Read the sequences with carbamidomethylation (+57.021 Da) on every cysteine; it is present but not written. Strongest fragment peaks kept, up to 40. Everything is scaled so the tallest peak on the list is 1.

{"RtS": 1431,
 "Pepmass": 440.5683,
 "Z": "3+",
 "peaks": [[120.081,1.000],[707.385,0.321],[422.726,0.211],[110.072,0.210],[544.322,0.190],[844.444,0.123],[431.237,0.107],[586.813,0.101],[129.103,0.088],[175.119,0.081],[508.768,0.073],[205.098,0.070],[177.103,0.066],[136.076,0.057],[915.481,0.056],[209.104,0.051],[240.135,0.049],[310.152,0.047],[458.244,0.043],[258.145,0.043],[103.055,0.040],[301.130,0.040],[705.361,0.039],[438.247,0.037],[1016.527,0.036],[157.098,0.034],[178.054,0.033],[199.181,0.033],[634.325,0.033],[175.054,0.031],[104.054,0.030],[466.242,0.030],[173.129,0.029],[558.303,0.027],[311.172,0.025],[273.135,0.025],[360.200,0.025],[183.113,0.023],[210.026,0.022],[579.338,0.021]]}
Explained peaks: 120.081 [imm F], 707.385 [y6], 422.726 [y7 2+], 110.072 [imm H], 544.322 [y5], 844.444 [y7], 431.237 [y4], 586.813 [y11 2+], 129.103 [internal GV-CO], 175.119 [y1], 508.768 [y9 2+], 205.098 [b2], 177.103 [a2], 136.076 [imm Y], 915.481 [y8], 209.104 [internal AH], 240.135 [internal GVT-H2O], 310.152 [internal TAH], 458.244 [y8 2+], 258.145 [internal GVT], 301.130 [internal HY], 1016.527 [y9], 157.098 [internal GV], 558.303 [y10 2+], 273.135 [internal HY-CO], 360.200 [y3]
Suggested sequence: FGVTAHYLANAR
Reliability: secure, 99%
Modifications: none; Elemental formula: C60H90N18O16; Monoisotopic mass: 1318.6782 Da; Error: +3.7 ppm; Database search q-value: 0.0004; Protein's organism: Candidatus Nitrospira; Precursor neutral mass: 1318.683 Da; Residues the ladder does not order: N10-A11

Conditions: Source species: Candidatus Nitrospira inopinata. Proteolytic enzyme: trypsin. Instrument = Q Exactive HF; fragmentation = HCD.